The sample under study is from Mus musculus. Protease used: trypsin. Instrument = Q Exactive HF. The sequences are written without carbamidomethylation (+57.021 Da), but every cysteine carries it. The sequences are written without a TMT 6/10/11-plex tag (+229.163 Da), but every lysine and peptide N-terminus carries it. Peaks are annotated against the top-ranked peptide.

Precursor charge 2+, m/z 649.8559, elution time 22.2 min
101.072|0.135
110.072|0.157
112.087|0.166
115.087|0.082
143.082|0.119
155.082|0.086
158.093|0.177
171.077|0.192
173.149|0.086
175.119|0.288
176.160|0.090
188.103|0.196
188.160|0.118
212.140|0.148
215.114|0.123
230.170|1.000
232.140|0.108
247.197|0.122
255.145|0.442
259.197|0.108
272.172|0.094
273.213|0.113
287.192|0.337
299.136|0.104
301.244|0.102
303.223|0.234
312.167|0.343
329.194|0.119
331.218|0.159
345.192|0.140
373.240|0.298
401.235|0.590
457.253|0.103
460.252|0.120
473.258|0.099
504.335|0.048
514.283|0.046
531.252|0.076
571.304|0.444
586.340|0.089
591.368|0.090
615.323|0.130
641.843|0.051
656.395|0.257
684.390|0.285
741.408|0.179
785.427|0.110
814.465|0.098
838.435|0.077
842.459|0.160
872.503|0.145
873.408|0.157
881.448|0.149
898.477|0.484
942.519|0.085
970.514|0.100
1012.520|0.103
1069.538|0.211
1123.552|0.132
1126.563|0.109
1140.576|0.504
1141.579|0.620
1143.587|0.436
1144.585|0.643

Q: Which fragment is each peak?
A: 175.12 = y1 +R; 272.17 = y2 +P; 329.19 = y3 +G; 457.25 = y4 +Q; 615.32 = y6 +GT; 785.43 = y8 +GI; 898.48 = y9 +P(+15.99); 1012.52 = y10 +N; 287.19 = b1 +G; 401.24 = b2 +N; 514.28 = b3 +P(+15.99); 571.30 = b4 +G; 684.39 = b5 +I; 741.41 = b6 +G; 842.46 = b7 +T; 970.51 = b8 +Q; 158.09 = y1-17; 255.15 = y2-17; 312.17 = y3-17; 881.45 = y9-17; 259.20 = a1; 373.24 = a2; 656.40 = a5; 814.47 = a7; 942.52 = a8; 101.07 = Q immonium; 112.09 = R-17 immonium; 230.17 = cleaved tag

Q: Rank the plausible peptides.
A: GNP(+15.99)GIGTQGPR
Probability correct: 0.90